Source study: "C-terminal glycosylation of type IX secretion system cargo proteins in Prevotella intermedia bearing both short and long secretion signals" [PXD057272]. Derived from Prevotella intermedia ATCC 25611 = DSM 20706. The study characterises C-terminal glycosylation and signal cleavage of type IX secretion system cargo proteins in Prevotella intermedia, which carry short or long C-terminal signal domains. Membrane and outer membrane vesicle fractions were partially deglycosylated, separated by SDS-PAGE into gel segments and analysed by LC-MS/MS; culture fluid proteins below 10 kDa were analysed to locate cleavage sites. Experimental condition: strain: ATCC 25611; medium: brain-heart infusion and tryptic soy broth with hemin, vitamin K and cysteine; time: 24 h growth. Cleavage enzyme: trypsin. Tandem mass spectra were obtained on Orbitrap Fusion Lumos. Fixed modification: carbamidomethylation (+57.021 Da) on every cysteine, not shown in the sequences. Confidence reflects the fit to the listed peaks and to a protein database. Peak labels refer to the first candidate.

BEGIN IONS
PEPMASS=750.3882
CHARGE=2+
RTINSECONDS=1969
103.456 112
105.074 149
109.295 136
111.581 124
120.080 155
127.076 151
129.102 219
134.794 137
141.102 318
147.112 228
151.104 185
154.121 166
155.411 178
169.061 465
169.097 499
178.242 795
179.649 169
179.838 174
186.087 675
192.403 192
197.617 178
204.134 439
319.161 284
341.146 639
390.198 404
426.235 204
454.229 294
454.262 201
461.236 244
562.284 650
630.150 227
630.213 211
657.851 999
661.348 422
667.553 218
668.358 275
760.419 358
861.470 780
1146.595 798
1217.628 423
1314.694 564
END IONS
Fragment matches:
657.851	y14++
1146.595	y12
861.470	y9
186.087	b2
562.284	y6
341.146	internal-PAGD
1314.694	y14
169.097	internal-PA
169.061	b2-NH3
204.134	y2
1217.628	y13
661.348	y7
390.198	y4
760.419	y8
141.102	internal-PA-CO
454.229	internal-PAGDL
319.161	y3
461.236	y5
147.112	y1
129.102	y1-H2O
Matches:
* GQPAGDLTVVTAADGK - high
PTMs: none | Chemical formula: C63H106N18O24 | Precursor error: -0.6 ppm | Explained intensity: 69% | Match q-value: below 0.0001 | Precursor neutral mass: 1498.762 Da